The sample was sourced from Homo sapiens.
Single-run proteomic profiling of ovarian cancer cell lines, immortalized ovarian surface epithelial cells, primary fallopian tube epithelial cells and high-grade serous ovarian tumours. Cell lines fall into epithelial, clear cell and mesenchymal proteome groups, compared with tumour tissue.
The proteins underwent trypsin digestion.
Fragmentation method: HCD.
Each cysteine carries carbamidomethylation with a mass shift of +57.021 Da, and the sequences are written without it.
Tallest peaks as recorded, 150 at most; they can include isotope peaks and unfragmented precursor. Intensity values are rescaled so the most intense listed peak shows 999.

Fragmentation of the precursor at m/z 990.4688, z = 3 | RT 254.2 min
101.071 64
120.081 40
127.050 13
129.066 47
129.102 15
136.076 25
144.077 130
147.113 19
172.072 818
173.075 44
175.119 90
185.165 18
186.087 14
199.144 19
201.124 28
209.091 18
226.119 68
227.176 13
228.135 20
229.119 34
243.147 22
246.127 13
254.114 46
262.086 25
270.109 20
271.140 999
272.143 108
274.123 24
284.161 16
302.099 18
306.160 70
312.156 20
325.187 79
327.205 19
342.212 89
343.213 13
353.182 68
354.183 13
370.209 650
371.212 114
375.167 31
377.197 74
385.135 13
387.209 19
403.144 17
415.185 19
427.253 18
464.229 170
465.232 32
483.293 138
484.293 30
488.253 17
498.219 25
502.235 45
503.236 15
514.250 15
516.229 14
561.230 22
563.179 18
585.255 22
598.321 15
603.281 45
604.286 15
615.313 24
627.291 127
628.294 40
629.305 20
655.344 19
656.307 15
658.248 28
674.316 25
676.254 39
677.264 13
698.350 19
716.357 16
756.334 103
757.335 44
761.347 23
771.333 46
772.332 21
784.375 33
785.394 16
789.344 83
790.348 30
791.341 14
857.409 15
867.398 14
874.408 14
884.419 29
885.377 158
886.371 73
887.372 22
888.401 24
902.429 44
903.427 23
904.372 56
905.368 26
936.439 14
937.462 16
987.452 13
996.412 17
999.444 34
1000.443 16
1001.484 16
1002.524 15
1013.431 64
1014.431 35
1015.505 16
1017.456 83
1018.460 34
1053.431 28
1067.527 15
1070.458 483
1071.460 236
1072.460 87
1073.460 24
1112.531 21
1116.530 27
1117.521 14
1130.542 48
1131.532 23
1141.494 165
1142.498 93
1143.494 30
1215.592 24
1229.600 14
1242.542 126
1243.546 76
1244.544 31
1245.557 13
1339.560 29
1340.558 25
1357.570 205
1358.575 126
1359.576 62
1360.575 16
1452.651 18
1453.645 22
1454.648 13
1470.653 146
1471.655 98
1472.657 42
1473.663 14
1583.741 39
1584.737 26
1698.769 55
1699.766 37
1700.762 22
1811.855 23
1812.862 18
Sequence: [Carbamyl]-QVVIDGETCLLDILDTAGQEEYSAMR, firm, 99%
Modifications: carbamylation on the N-terminus; Precursor error: +1.7 ppm; Intensity explained: 81%; Measured neutral mass: 2968.385 Da; Order taken from the database: E7-L10
Explained peaks: [(101.07, "Q immonium"), (129.07, "int. AG"), (136.08, "Y immonium"), (144.08, "a1+"), (172.07, "b1+"), (173.08, "b1+ 13C"), (175.12, "y1+"), (186.09, "int. GQ"), (199.14, "int. VV"), (201.12, "int. ID-CO"), (227.18, "int. LL"), (229.12, "int. ID"), (243.15, "a2+"), (246.13, "int. CL-CO"), (254.11, "b2-NH3+"), (262.09, "int. TC"), (271.14, "b2+"), (272.14, "b2+ 13C"), (274.12, "int. CL"), (302.10, "int. DGE"), (306.16, "y2+"), (342.21, "a3+"), (343.21, "a3+ 13C"), (353.18, "b3-NH3+"), (354.18, "b3-NH3+ 13C"), (370.21, "b3+"), (371.21, "b3+ 13C"), (375.17, "int. TCL"), (377.20, "y3+"), (387.21, "int. CLL"), (403.14, "int. DGET"), (415.19, "int. IDGE"), (427.25, "int. VVID"), (464.23, "y4+"), (465.23, "y4+ 13C"), (483.29, "b4+"), (484.29, "b4+ 13C"), (488.25, "int. TCLL"), (498.22, "y8-H2O++"), (502.24, "int. CLLD"), (503.24, "int. CLLD 13C"), (598.32, "b5+"), (627.29, "y5+"), (628.29, "y5+ 13C"), (655.34, "b6+"), (756.33, "y6+"), (757.34, "y6+ 13C"), (867.40, "y23+++"), (885.38, "y7+"), (996.41, "y8-NH3+"), (1013.43, "y8+"), (1014.43, "y8+ 13C"), (1053.43, "y9-NH3+"), (1070.46, "y9+"), (1071.46, "y9+ 13C"), (1072.46, "y9+ 13C2"), (1073.46, "y9+ 13C3"), (1141.49, "y10+"), (1142.50, "y10+ 13C"), (1143.49, "y10+ 13C2"), (1242.54, "y11+"), (1243.55, "y11+ 13C"), (1244.54, "y11+ 13C2"), (1245.56, "y11+ 13C3"), (1339.56, "y12-H2O+"), (1340.56, "y12-H2O+ 13C"), (1357.57, "y12+"), (1358.58, "y12+ 13C"), (1359.58, "y12+ 13C2"), (1360.58, "y12+ 13C3"), (1452.65, "y13-H2O+"), (1453.65, "y13-H2O+ 13C"), (1454.65, "y13-H2O+ 13C2"), (1470.65, "y13+"), (1471.66, "y13+ 13C"), (1472.66, "y13+ 13C2"), (1473.66, "y13+ 13C3"), (1583.74, "y14+"), (1584.74, "y14+ 13C"), (1698.77, "y15+"), (1699.77, "y15+ 13C"), (1700.76, "y15+ 13C2"), (1811.86, "y16+"), (1812.86, "y16+ 13C")]